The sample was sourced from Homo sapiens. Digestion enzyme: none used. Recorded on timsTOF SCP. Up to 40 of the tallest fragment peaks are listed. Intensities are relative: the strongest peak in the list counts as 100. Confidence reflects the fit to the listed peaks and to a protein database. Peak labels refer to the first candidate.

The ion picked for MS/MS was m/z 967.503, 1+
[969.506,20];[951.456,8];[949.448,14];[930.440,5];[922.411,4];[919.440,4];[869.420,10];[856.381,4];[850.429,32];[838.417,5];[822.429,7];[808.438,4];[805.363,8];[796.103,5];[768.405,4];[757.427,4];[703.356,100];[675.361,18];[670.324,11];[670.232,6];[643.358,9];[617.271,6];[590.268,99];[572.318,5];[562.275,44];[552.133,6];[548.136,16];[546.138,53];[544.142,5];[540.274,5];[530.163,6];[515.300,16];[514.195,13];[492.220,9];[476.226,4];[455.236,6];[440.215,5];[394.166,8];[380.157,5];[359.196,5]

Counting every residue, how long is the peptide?
It has 9 residues.

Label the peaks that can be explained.
515.300 y4; 572.318 y5; 643.358 y6; 590.268 b6; 703.356 b7; 850.429 b8; 562.275 a6; 675.361 a7; 822.429 a8; 455.236 internal-GHLF

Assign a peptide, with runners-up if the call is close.
(-17.03)-QVNAGHLFV
Conf.: confident, 99%

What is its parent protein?
A-kinase anchor protein 1, mitochondrial (AKAP1, Q92667), residues 717 to 725.

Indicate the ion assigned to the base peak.
For m/z 703.356, the assignment is b7: the first 7 residues (QVNAGHL), charge 1+.